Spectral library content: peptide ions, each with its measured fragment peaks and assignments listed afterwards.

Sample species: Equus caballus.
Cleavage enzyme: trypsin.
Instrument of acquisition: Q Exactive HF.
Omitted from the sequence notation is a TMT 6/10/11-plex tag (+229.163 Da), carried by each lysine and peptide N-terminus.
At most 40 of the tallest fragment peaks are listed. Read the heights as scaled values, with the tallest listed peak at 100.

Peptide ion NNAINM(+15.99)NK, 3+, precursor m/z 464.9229
110.072 52
136.076 16
176.160 5
181.061 11
188.159 6
198.087 6
213.353 16
230.170 97 intact tag
247.197 5
248.181 45
313.244 5
330.270 7
344.213 17 b1
358.228 8
362.026 5
376.276 56 y1
420.231 12
424.251 5
425.254 7
430.261 13 a2
456.266 5
458.256 100 b2
473.292 7 y2-NH3
487.270 8
490.319 32 y2
492.305 4
501.298 29 a3
504.297 5
523.319 5
529.293 97 b3
573.356 10 y3-CH4SO
589.358 6
614.381 5 a4
615.329 8
642.376 19 b4
670.371 13
687.398 22 y4-CH4SO
698.368 6
751.396 5 y4
756.420 10 b5
Confidence: firm, 99%